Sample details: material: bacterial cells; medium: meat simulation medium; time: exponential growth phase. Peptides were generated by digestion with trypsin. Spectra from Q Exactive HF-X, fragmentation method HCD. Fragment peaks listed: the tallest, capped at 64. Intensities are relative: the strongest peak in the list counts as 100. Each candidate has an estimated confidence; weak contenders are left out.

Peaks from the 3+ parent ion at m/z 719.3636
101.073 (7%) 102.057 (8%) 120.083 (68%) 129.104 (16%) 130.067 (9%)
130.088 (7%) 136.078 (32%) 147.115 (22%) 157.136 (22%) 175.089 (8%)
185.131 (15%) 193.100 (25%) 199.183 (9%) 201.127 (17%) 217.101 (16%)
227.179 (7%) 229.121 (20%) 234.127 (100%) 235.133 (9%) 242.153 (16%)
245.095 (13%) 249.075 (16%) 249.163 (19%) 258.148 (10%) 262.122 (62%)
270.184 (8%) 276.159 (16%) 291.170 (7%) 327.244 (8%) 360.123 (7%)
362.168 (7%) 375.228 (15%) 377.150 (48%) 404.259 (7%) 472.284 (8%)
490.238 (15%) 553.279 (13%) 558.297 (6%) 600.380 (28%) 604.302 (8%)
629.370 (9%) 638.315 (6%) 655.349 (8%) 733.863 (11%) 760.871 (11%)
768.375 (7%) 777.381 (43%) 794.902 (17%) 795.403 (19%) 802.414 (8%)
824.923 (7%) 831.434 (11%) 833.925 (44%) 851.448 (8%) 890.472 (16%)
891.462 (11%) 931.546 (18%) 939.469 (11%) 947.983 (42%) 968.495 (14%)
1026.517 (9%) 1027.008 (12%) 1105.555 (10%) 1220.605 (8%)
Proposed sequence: NFDIISFVDHHNINDVEK (confidence 0.99)
PTMs: none; Molecular formula: C96H142N26O31; Calculated monoisotopic mass: 2155.0334 Da; Precursor error: +16.5 ppm; Cleavages seen: 12 of 17; From protein: Ribosome maturation factor RimM (rimM, A0AAW8R979); Residues: 61-78; Species: Carnobacterium divergens; Measured neutral mass: 2155.069 Da; Residues the ladder does not order: N1-F2, F7-D9, N12-I13, N14-D15
Matched peaks:
234.13	a(2)
120.08	imm(F)
262.12	b(2)
377.15	b(3)
833.93	y(14)++
777.38	y(13)++
947.98	y(16)++
147.12	y(1)
229.12	int DI
201.13	int IS
890.47	y(15)++
129.10	y(1)-H2O
276.16	y(2)
375.23	y(3)
490.24	b(4)
968.50	y(8)
553.28	y(9)++
245.10	b(2)-NH3
733.86	y(12)++
831.43	y(7)
939.47	y(16)-NH3++
258.15	y(2)-H2O
1105.56	y(9)
199.18	int II-CO
604.30	y(5)
102.06	imm(E)
768.38	b(13)-NH3++
227.18	int II
360.12	b(3)-NH3
130.09	y(1)-NH3
824.92	y(14)-H2O++